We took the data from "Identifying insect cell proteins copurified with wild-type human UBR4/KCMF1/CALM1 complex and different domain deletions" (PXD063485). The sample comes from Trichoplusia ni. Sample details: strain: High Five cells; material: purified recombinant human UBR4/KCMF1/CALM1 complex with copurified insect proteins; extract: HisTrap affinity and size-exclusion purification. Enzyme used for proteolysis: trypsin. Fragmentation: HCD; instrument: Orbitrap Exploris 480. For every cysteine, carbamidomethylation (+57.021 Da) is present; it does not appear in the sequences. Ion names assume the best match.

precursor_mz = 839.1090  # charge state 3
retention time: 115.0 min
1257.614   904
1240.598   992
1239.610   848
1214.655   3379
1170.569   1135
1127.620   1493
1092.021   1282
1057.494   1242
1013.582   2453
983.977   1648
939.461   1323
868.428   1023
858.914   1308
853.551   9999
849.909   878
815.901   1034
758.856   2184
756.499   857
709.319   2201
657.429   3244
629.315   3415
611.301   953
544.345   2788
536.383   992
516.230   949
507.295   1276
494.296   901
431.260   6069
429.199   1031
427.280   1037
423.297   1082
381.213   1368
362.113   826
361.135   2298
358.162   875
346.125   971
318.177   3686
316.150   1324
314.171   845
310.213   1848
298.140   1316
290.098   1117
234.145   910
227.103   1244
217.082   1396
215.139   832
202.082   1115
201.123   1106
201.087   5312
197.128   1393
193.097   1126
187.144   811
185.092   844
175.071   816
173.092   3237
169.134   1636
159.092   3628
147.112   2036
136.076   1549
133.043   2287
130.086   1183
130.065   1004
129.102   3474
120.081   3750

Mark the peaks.
147.112 [y1+], 318.177 [y3+], 431.260 [y4+], 544.345 [y5+], 657.429 [y6+], 756.499 [y7+], 853.551 [y8+], 427.280 [y8++], 1013.582 [y9+], 507.295 [y9++], 1127.620 [y10+], 1214.655 [y11+], 201.087 [b2+], 314.171 [b3+], 429.199 [b4+], 516.230 [b5+], 629.315 [b6+], 129.102 [y1-H2O+], 130.086 [y1-NH3+], 611.301 [b6-H2O+], 173.092 [a2+], 169.134 [int PV-CO], 187.144 [int LT-CO], 197.128 [int PV], 201.123 [int SL], 202.082 [int SN], 215.139 [int LT], 217.082 [int TD], 298.140 [int LDS-H2O], 310.213 [int PVL], 316.150 [int LDS], 346.125 [int TDE], 358.162 [int ELD], 362.113 [int SNC], 423.297 [int PVLI], 536.383 [int PVLIL], 133.043 [imm C(cam)]

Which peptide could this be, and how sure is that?
AELDSLLTDETLSNCPVLILGNK
Chance of being right: 90%

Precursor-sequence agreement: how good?
Theory gives m/z 839.1035; the error is then +6.5 ppm.

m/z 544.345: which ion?
What appears at m/z 544.345 is y5+, namely the last 5 residues (ILGNK), charge 1+.